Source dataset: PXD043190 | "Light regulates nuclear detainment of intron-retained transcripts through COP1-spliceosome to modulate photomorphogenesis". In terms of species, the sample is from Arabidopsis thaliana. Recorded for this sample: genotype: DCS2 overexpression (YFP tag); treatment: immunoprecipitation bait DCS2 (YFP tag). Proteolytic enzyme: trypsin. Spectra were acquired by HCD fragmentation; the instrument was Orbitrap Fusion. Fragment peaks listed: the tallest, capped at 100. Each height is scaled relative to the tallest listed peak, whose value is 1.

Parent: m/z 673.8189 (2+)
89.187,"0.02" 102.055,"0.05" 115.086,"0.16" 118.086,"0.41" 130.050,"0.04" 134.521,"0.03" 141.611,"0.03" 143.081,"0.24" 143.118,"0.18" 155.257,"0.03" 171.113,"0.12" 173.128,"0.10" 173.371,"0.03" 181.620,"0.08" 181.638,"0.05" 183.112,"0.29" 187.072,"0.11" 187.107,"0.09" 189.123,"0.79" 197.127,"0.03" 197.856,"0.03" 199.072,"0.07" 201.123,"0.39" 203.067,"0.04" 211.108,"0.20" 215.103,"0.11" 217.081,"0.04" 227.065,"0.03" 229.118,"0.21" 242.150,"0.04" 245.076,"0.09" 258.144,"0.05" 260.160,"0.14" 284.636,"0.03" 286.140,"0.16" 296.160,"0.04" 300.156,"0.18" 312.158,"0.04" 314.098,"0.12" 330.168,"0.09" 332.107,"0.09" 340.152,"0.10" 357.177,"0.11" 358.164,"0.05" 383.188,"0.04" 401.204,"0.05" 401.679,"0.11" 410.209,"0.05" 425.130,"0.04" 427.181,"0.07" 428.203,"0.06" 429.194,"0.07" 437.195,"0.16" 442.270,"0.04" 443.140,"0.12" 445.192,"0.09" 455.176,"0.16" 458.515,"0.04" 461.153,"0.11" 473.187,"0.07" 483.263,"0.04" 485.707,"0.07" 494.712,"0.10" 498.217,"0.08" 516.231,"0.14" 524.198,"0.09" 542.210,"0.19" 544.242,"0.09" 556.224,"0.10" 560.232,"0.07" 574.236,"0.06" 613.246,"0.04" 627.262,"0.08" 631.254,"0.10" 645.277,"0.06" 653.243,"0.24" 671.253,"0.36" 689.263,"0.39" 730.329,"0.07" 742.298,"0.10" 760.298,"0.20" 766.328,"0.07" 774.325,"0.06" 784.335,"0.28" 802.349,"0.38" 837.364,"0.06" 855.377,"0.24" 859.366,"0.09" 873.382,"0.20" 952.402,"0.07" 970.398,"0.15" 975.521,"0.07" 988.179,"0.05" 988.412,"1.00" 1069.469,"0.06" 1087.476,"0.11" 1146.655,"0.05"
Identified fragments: a1+ at 102.055, int(AA-CO) at 115.086, y1+ at 118.086, int(AA) at 143.081, y2-H2O+ at 171.113, int(AD) at 187.072, int(DV-CO) at 187.107, y2+ at 189.123, int(SE-H2O) at 199.072, a2+ at 201.123, int(DS) at 203.067, b2-H2O+ at 211.108, int(DV) at 215.103, int(SE) at 217.081, int(ED-H2O) at 227.065, b2+ at 229.118, y3-H2O+ at 242.150, int(ED) at 245.076, y3+ at 260.160, int(ADV) at 286.140, int(LAD) at 300.156, int(EDS-H2O) at 314.098, a3+ at 330.168, int(EDS) at 332.107, b3-H2O+ at 340.152, int(ADVA) at 357.177, b3+ at 358.164, int(SELA) at 401.204, int(ELAD) at 429.194, a4+ at 445.192, b4-H2O+ at 455.176, int(EDSE) at 461.153, b4+ at 473.187, b5-H2O+ at 542.210, b6-H2O+ at 671.253, b6+ at 689.263, b7-H2O+ at 784.335, b7+ at 802.349, b8-H2O+ at 855.377, b8+ at 873.382, b9-H2O+ at 970.398, b9+ at 988.412, b10-H2O+ at 1069.469, b10+ at 1087.476
Match: EVEDSELADVAAV (confident)
Mods: none; Molecular formula: C56H91N13O25; Theoretical neutral mass: 1345.6249 Da; Precursor mass error: -1.2 ppm; Intensity explained: 67%; Cleavages seen: 10 of 12; Precursor neutral mass: 1345.623 Da; Specificity: one end was not made by the enzyme; Order not fixed by the main ion series: E1-V2, S5-E6